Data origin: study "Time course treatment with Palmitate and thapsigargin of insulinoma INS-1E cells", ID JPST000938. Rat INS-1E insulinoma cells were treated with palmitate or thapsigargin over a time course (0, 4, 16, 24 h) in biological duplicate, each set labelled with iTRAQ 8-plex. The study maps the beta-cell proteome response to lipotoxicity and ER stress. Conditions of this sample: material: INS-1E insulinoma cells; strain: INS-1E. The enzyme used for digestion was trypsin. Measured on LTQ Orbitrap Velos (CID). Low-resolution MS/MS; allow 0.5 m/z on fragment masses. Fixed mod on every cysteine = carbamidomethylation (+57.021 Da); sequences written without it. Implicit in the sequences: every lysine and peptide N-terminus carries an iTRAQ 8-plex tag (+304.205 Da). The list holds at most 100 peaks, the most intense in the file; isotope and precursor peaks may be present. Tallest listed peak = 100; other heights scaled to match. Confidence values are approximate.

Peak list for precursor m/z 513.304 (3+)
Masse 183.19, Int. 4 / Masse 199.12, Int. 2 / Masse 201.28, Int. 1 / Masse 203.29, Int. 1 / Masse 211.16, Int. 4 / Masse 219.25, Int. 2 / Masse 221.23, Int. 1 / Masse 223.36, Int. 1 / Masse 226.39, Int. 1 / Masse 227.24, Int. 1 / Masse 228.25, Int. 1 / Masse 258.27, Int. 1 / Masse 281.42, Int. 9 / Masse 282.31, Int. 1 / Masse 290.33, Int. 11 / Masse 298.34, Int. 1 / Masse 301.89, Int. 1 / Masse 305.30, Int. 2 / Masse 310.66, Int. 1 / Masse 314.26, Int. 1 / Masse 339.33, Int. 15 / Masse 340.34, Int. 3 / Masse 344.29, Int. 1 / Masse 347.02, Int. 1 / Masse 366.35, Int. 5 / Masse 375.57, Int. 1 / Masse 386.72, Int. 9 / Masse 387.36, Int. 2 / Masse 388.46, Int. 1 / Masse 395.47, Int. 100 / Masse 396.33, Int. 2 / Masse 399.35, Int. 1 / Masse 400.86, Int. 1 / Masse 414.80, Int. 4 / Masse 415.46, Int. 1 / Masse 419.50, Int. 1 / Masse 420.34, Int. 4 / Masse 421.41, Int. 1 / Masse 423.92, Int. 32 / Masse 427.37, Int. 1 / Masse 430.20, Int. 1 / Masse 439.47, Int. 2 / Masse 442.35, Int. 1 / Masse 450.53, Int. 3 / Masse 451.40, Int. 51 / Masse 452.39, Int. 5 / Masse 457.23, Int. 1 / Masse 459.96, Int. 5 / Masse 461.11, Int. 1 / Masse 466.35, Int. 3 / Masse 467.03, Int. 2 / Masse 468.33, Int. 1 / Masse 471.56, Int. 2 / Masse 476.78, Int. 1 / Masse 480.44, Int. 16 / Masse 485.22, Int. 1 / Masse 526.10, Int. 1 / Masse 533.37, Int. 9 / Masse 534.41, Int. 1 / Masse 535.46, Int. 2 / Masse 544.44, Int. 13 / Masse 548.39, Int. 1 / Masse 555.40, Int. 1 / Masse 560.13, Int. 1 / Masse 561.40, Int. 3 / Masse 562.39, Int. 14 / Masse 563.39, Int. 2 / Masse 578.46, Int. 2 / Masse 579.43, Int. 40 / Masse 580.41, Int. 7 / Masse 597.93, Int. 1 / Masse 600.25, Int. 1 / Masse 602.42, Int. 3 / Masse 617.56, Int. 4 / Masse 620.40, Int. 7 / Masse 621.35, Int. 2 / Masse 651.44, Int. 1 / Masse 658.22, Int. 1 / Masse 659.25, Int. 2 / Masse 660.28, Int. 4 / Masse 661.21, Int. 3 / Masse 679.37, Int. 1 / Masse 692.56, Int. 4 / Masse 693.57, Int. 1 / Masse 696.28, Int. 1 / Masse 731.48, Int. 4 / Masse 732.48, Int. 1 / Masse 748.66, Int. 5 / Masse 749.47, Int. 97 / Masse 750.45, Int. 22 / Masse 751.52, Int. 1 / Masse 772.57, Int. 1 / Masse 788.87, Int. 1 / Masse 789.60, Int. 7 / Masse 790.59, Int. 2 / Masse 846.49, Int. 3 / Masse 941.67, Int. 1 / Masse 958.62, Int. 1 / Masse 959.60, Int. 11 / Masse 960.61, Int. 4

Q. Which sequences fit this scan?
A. DLSEPLQK, probability 0.99

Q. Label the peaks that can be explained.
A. 451.40 y1; 579.43 y2; 290.33 y2^2; 692.56 y3; 789.60 y4; 395.47 y4^2; 459.96 y5^2; 420.34 b1; 533.37 b2; 620.40 b3; 749.47 b4; 846.49 b5; 423.92 b5^2; 959.60 b6; 480.44 b6^2; 544.44 b7^2; 561.40 y2-H2O; 562.39 y2-NH3; 602.42 b3-H2O; 731.48 b4-H2O; 366.35 b4-H2O^2; 414.80 b5-H2O^2; 535.46 b7-H2O^2; 421.41 b1+i; 452.39 y1+i; 534.41 b2+i; 563.39 y2-NH3+i; 580.41 y2+i; 621.35 b3+i; 693.57 y3+i; 732.48 b4-H2O+i; 750.45 b4+i; 790.59 y4+i; 960.61 b6+i